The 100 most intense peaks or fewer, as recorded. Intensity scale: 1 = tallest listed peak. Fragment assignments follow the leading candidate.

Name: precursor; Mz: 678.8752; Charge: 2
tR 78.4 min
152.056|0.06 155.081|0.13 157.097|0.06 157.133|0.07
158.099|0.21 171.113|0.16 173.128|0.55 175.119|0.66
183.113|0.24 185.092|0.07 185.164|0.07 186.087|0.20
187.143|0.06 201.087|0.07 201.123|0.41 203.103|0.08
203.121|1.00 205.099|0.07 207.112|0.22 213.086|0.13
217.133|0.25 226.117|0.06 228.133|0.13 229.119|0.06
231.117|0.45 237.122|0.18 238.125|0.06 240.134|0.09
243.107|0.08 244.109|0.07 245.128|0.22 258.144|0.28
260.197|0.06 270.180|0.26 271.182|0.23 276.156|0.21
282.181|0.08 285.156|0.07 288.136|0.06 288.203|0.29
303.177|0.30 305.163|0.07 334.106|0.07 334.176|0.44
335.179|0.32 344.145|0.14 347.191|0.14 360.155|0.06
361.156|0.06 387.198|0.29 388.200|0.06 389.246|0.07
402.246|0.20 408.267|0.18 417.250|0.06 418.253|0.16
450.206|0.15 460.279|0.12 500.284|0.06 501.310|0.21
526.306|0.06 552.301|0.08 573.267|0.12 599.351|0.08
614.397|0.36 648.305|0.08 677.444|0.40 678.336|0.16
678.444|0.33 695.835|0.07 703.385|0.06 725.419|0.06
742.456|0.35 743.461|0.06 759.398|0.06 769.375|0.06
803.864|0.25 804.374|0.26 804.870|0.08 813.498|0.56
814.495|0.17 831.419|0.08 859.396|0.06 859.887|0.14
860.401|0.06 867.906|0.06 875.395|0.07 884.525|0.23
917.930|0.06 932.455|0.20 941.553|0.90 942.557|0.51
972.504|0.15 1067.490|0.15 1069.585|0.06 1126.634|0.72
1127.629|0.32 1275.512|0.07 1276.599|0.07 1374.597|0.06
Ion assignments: {"175.119": "y1 +R", "303.177": "y3 +GA", "402.246": "y4 +V", "501.310": "y5 +V", "614.397": "y6 +L", "742.456": "y7 +Q", "813.498": "y8 +A", "884.525": "y9 +A", "941.553": "y10 +G", "1126.634": "y12 +GQ", "231.117": "b2 +MV", "288.136": "b3 +G", "203.121": "a2", "228.133": "internal VGA", "243.107": "internal GQG", "285.156": "internal VGQ", "743.461": "y7 M+1", "814.495": "y8 M+1", "942.557": "y10 M+1", "1127.629": "y12 M+1"}
Leading candidate: MVGQGAAQLVVGAR - 0.99
Modified residues: none; Error: +1.1 ppm; Share of listed intensity explained: 40%; Bond coverage: 11 of 13; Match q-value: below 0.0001; Taxon: Ruegeria pomeroyi; Precursor neutral mass: 1355.736 Da; Stretches of unproven order: M1-V2, G12-A13

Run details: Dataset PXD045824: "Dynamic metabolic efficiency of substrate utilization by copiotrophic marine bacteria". The study covers Alteromonas macleodii and Ruegeria pomeroyi DSS-3. Recorded for this sample: strain: DSS-3; material: cells; medium: acetate. Digestion was done with trypsin. Instrument for these spectra: Orbitrap Fusion.